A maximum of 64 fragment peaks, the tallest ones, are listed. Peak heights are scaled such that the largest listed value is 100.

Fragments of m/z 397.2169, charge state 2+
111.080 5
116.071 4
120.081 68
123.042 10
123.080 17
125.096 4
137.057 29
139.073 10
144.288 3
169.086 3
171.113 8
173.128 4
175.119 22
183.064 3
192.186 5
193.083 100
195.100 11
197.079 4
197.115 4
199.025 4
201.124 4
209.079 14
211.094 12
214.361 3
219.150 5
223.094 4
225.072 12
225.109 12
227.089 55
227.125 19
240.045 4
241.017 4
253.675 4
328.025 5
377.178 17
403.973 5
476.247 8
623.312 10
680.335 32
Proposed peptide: LGFVSDR
Chance of being right: 0.90
Alternatives: none in contention
Modified residues: none | Formula: C35H56N10O11 | Mass error: +7.9 ppm | Backbone bonds with an ion: 5 of 6 | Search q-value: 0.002 | Observed mass: 792.419 Da
What each peak is:
  120.08 immonium F
  680.34 y_6
  175.12 y_1
  377.18 y_3
  623.31 y_5
  171.11 b_2
  476.25 y_4

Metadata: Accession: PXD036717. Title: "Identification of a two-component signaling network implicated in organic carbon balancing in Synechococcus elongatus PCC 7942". Source species: Synechococcus elongatus PCC 7942 = FACHB-805. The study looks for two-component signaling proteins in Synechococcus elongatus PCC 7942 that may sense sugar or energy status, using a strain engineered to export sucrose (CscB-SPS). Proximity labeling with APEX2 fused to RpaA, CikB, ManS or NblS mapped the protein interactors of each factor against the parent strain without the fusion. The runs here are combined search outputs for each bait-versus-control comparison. Peptides were produced with trypsin as the protease. Data acquired on Q Exactive. Multiply charged fragments may be listed at their singly charged m/z, since the data were charge-deconvoluted.